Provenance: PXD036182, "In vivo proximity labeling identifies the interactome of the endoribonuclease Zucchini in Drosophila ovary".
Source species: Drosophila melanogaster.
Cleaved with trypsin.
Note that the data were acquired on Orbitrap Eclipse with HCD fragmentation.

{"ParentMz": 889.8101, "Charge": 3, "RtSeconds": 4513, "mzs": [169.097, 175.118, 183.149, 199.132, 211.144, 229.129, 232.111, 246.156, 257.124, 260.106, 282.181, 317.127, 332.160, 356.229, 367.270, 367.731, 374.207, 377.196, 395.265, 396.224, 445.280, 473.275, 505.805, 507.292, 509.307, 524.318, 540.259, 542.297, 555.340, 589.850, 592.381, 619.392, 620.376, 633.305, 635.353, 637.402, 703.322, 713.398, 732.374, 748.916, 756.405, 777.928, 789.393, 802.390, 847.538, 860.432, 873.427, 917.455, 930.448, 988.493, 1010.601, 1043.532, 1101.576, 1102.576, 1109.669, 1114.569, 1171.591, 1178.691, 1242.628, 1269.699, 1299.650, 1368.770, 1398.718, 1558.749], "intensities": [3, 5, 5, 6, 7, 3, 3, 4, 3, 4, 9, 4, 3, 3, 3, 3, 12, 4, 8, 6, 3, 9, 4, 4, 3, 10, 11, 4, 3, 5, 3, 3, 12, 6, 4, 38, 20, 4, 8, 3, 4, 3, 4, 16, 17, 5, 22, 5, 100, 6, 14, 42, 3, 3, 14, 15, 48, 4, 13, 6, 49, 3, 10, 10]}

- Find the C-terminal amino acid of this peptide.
  Arginine [R].

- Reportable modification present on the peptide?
  Yes. Modification list: carbamidomethylation on C11.

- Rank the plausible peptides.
  * KNPALIPLYVC(cam)VGAGAIGAVYYMAR (confidence 99%)

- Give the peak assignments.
  169.097,internal PA
175.118,y1
183.149,internal IP-CO
211.144,internal IP
229.129,y2-NH3
232.111,internal VC(cam)-CO
246.156,y2
257.124,internal GAGA
260.106,internal VC(cam)
282.181,internal PAL
317.127,internal C(cam)VG
367.731,b7(2+)
374.207,internal PLY
377.196,y3
395.265,internal PALI
396.224,internal NPAL
473.275,internal PLYV
505.805,b9(2+)
507.292,b5-NH3
524.318,b5
540.259,y4
555.340,b10(2+)
619.392,b6-H2O
620.376,b6-NH3
633.305,internal PLYVC(cam)
635.353,b11(2+)
637.402,b6
703.322,y5
713.398,b13(2+)
732.374,internal PLYVC(cam)V
748.916,b14(2+)
802.390,y6
847.538,b8
873.427,y7
930.448,y8
1010.601,b9
1043.532,y9
1109.669,b10
1114.569,y10
1171.591,y11
1242.628,y12
1269.699,b11
1299.650,y13
1368.770,b12
1398.718,y14
1558.749,y15

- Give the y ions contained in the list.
  y1, y2, y3, y4, y5, y6, y7, y8, y9, y10, y11, y12, y13, y14 and y15.

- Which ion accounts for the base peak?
  That peak, m/z 930.448, is y8: the last 8 residues (GAVYYMAR), charge 1+.

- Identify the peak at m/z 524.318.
  The peak at m/z 524.318 is the ion b5, which here means the first 5 residues (KNPAL), charge 1+.

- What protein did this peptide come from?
  GEO09626p1 (ND-MLRQ, Q8SYJ2), residues 11 to 35.